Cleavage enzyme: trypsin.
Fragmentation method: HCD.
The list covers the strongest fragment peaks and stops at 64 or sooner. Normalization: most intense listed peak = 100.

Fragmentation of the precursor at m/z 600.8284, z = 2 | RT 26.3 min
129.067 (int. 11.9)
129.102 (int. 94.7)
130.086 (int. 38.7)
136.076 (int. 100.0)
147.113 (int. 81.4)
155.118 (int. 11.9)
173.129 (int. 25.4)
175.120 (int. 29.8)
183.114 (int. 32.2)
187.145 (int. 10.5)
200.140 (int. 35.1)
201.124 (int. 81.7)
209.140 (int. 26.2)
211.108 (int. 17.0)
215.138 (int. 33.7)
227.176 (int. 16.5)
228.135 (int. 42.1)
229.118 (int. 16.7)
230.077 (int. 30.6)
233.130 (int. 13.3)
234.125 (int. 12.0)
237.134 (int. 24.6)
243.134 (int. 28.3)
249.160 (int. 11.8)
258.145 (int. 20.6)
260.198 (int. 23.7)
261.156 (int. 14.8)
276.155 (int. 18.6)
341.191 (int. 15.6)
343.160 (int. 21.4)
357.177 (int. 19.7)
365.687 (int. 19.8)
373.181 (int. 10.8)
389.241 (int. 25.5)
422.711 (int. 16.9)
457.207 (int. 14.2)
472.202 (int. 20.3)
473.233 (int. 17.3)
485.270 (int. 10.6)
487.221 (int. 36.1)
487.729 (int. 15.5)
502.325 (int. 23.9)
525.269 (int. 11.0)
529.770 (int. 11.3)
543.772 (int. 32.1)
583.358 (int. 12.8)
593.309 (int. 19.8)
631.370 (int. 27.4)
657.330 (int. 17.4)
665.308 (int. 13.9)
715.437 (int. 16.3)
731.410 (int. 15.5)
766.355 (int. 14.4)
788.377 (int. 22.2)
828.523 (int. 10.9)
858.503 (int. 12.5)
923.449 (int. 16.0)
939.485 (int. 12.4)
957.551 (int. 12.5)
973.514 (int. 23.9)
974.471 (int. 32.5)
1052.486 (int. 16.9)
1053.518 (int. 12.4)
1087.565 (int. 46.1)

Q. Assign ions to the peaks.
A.
| m/z | ion |
|---|---|
| 129.102 | y1-H2O |
| 147.113 | y1 |
| 1087.565 | y9 |
| 228.135 | b2 |
| 130.086 | y1-NH3 |
| 200.140 | a2 |
| 631.370 | y5 |
| 389.241 | y3 |
| 502.325 | y4 |
| 973.514 | y8 |
| 343.160 | b3 |
| 258.145 | y2-H2O |
| 472.202 | DNIE internal |
| 357.177 | NIE internal |
| 276.155 | y2 |
| 211.108 | b2-NH3 |
| 457.207 | b4 |
| 858.503 | y7 |

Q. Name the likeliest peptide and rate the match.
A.
- INDNIEIIEK | 99%